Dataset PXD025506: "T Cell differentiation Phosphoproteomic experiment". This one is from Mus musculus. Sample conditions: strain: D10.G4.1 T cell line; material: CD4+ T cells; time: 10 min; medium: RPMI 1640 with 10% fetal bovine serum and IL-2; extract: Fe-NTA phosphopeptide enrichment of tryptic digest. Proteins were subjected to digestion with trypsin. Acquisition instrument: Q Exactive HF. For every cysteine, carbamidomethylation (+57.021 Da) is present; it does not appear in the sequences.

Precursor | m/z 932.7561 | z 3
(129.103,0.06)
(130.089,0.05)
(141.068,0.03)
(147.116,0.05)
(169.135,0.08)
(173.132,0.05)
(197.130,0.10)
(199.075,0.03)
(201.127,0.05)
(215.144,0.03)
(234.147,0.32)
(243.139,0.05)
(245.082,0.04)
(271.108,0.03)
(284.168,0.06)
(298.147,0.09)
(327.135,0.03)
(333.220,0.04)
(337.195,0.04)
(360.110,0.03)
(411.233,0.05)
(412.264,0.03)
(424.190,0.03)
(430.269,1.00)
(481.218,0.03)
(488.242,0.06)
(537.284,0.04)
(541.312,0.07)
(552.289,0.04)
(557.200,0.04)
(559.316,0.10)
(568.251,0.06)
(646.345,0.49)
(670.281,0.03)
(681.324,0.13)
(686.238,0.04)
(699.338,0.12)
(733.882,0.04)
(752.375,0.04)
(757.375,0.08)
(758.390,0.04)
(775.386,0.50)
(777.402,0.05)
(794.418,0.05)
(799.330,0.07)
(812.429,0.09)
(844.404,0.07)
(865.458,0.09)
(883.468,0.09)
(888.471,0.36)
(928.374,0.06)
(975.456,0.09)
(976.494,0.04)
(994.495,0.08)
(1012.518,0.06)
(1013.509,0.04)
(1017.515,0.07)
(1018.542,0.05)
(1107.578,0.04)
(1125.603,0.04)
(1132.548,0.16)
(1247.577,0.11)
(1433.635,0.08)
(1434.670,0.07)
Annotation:
y1	147.12
y2	234.15
y3	333.22
y4	430.27
y5	559.32
y6	646.35
y7	775.39
y8	888.47
y9	1017.52
y10	1132.55
y11	1247.58
y13	1433.64
b2	201.13
b8	699.34
b9	812.43
b10	883.47
b11	1012.52
b12	1125.60
y1-H2O	129.10
y1-NH3	130.09
y4-H2O	412.26
y5-H2O	541.31
y7-H2O	757.38
b7-H2O	552.29
b8-H2O	681.32
b9-H2O	794.42
b10-H2O	865.46
b11-H2O	994.50
b12-H2O	1107.58
a2	173.13
internal-PV-CO	169.14
internal-PV	197.13
internal-EDD	360.11
Proposed peptide: LSGSGPAELAELS(ph)AGEDDELESEPVSK
ID confidence: 99%
Competing matches: -
Mods: phosphorylation on S13; Formula: C113H183N28O52P; Monoisotopic mass: 2795.2274 Da; Precursor mass error: +6.8 ppm; Bonds covered: 18 of 26; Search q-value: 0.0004; Protein match: ArhGAP9 (Arhgap9, Q1HDU4); Position in protein: 360-386; Neutral mass: 2795.246 Da